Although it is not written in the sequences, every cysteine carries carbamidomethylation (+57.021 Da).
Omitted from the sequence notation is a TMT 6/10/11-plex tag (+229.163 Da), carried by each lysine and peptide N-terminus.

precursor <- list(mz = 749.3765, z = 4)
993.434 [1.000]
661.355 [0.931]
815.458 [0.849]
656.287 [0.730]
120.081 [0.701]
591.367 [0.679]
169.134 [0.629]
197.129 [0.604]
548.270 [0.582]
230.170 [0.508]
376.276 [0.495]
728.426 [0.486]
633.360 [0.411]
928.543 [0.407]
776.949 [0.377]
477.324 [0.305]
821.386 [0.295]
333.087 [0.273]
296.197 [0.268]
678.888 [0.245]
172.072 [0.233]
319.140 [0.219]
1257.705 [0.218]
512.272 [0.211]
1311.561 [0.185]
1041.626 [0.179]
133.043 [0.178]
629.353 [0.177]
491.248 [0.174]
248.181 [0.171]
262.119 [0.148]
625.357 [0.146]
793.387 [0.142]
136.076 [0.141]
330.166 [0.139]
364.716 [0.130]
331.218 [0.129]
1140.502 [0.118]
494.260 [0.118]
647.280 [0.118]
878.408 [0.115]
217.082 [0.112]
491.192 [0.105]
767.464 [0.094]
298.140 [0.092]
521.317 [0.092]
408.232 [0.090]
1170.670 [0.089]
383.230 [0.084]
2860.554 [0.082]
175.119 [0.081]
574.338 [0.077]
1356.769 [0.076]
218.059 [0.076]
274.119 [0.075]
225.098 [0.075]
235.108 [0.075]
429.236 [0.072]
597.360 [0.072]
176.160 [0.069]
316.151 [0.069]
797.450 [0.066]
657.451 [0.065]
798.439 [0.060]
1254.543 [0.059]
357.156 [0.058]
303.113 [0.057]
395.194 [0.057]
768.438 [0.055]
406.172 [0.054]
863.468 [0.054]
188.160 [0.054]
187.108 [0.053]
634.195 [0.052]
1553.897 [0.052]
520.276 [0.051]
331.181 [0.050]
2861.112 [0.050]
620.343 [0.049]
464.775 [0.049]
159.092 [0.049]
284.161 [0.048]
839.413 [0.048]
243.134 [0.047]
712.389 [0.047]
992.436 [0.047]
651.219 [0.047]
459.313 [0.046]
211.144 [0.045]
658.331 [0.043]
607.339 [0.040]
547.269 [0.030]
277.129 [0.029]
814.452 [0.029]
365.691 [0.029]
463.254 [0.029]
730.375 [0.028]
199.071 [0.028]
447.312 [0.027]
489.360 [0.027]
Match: TCGLCGDFNGMPVVSELLSHNTK
Match confidence: 0.99
Close rivals: none found
Precursor error: -1.5 ppm; Cleavages seen: 21 of 22; Source protein: Mucin-5AC (MUC5AC, P98088); Residues the ladder does not order: P12-V13
Ion assignments: 993.434 (b7+), 661.355 (b4+), 815.458 (y5+), 120.081 (Imm-F), 591.367 (y3+), 169.134 (internal PV-CO), 197.129 (internal PV), 548.270 (b3+), 230.170 (tag ion), 376.276 (y1+), 728.426 (y4+), 633.360 (a4+), 928.543 (y6+), 776.949 (y12++), 477.324 (y2+), 821.386 (b5+), 333.087 (internal CGD), 296.197 (internal PVV), 678.888 (y10++), 172.072 (internal NG), 319.140 (internal FNG), 1257.705 (y9+), 512.272 (internal PVVSE), 1311.561 (b10+), 1041.626 (y7+), 133.043 (Imm-C(cam)), 629.353 (y9++), 491.248 (b2+), 262.119 (internal FN), 625.357 (internal PVVSEL), 793.387 (a5+), 330.166 (internal SEL), 364.716 (y4++), 331.218 (b1+), 1140.502 (b8+), 878.408 (b6+), 217.082 (internal SE), 298.140 (internal VSE-H2O), 521.317 (y7++), 408.232 (y5++), 1170.670 (y8+), 383.230 (internal PVVS), 574.338 (y3-NH3+), 1356.769 (y10+), 218.059 (internal CG), 225.098 (internal SH), 429.236 (internal VSEL), 316.151 (internal VSE), 797.450 (y5-H2O+), 798.439 (y5-NH3+), 1254.543 (b9+), 303.113 (internal NGM), 768.438 (y12-NH3++), 187.108 (internal VS), 520.276 (a3+), 620.343 (y9-H2O++), 464.775 (y6++), 243.134 (internal EL), 459.313 (y2-H2O+), 463.254 (a2+), 199.071 (internal SE-H2O)

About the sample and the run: Species of origin: Homo sapiens. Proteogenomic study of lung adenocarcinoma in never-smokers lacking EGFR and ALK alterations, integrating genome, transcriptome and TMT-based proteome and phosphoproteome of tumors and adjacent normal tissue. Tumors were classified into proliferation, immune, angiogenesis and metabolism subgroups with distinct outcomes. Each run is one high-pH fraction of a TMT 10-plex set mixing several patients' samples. Cryo-pulverized tissue lysed in 8 M urea, reduced, alkylated, LysC/trypsin digested, TMT 10-plex labelled, high-pH reversed-phase fractionated (24 fractions), nanoLC C18 50 cm, 180 min gradient, Q Exactive DDA HCD. Sample conditions: material: lung tissue; clinical group: never-smoker lung adenocarcinoma without EGFR or ALK alteration; extract: tryptic peptides, high-pH reversed-phase fraction, global proteome; fraction: 8. The proteins had been digested by trypsin. The fragmentation method was HCD, and the measurements were made on Q Exactive.